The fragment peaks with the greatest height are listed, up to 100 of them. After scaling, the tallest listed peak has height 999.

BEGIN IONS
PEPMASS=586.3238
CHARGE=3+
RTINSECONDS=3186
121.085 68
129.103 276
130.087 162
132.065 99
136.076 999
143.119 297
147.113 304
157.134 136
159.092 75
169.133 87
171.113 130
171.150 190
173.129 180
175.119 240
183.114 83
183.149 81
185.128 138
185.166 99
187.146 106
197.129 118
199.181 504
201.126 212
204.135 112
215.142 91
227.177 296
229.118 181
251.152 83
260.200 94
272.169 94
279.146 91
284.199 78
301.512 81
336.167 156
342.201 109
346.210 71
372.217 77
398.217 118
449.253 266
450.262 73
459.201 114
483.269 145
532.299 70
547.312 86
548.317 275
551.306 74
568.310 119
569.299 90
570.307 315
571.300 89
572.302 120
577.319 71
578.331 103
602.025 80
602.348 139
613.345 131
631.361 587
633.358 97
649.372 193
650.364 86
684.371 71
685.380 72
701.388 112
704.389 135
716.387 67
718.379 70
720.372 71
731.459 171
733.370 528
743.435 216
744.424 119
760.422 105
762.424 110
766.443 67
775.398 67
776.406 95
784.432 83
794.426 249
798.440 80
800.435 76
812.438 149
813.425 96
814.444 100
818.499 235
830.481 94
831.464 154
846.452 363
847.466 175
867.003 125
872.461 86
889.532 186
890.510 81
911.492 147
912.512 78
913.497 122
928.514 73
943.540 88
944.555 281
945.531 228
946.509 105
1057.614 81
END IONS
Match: [+27.9949]-LHGLVTYVIYSHAQK [90%]
Calculated monoisotopic mass: 1755.9308 Da; Error: +10.7 ppm; Bonds covered: 12 of 14; Organism: Homo sapiens
Matched peaks:
- 147.113: y1
- 346.210: y3
- 483.269: y4
- 570.307: y5
- 733.370: y6
- 846.452: y7
- 945.531: y8
- 279.146: b2
- 336.167: b3
- 449.253: b4
- 548.317: b5
- 649.372: b6
- 812.438: b7
- 911.492: b8
- 129.103: y1-H2O
- 130.087: y1-NH3
- 631.361: b6-H2O
- 794.426: b7-H2O
- 251.152: a2
- 459.201: internal-YSHA
- 136.076: imm(Y)

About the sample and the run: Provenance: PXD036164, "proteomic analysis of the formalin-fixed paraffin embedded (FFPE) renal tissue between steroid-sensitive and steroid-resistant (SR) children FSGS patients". The biological source of the sample is Homo sapiens. Experimental condition: material: kidney biopsy, formalin-fixed paraffin-embedded; clinical group: focal segmental glomerulosclerosis (children). Peptides were produced with trypsin as the protease. Instrument: Q Exactive HF, HCD.